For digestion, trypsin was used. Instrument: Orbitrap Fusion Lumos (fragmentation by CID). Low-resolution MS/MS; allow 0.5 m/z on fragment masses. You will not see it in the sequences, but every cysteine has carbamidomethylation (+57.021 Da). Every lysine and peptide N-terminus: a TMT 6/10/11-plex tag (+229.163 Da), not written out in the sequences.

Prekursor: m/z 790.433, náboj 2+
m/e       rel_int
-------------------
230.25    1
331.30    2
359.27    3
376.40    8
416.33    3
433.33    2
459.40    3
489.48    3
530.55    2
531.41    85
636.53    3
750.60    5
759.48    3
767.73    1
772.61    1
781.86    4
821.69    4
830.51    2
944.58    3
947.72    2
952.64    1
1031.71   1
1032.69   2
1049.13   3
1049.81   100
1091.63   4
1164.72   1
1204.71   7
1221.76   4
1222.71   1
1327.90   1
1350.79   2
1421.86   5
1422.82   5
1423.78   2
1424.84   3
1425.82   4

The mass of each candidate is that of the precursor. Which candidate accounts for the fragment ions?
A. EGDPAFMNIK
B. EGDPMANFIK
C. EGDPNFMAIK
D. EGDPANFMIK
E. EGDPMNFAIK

B

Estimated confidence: 0.99
Fragment ions: 1049.81 [y7] | 531.41 [b3] | 376.40 [y1] | 750.60 [y4] | 1091.63 [b8] | 1221.76 [y9] | 821.69 [y5] | 489.48 [y2] | 636.53 [y3] | 944.58 [b7] | 759.48 [b5] | 416.33 [b2] | 1032.69 [y7-NH3] | 830.51 [b6] | 331.30 [a1] | 1031.71 [y7-H2O] | 1222.71 [y9 M+1] | 952.64 [y6] | 1164.72 [y8]